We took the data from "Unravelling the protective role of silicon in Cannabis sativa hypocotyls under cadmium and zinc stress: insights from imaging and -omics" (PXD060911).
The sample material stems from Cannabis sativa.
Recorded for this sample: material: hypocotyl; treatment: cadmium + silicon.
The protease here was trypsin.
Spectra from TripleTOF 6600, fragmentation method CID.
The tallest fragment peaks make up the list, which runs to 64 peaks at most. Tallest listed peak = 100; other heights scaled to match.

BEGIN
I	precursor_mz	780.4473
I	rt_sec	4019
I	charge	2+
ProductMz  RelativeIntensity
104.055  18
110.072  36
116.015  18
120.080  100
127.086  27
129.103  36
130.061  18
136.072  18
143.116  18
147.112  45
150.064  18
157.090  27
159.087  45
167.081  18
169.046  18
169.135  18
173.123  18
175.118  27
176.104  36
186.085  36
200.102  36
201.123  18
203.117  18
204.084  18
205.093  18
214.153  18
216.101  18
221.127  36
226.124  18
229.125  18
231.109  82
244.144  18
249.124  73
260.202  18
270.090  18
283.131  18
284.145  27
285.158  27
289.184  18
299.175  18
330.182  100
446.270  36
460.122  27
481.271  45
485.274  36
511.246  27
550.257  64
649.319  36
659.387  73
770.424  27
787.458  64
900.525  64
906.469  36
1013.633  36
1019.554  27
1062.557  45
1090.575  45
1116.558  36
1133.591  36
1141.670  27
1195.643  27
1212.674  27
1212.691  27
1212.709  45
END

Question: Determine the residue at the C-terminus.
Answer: It is lysine (K).

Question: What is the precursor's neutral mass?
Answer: The neutral mass is 1558.880 Da, from (m/z − 1.00728) × 2.

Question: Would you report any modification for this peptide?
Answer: No modification to report.

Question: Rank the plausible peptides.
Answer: FTVAQLIQGGVWLK, probability 0.90

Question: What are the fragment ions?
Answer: 120.080 (imm. F) | 129.103 (y(1)-H2O) | 147.112 (y(1)) | 221.127 (a(2)) | 231.109 (b(2)-H2O) | 249.124 (b(2)) | 330.182 (b(3)-H2O) | 446.270 (y(3)) | 659.387 (y(6)) | 770.424 (y(7)-NH3) | 787.458 (y(7)) | 900.525 (y(8)) | 1013.633 (y(9)) | 1141.670 (y(10)) | 1212.709 (y(11))

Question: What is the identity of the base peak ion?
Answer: m/z 120.080 represents imm. F, namely the immonium ion of phenylalanine.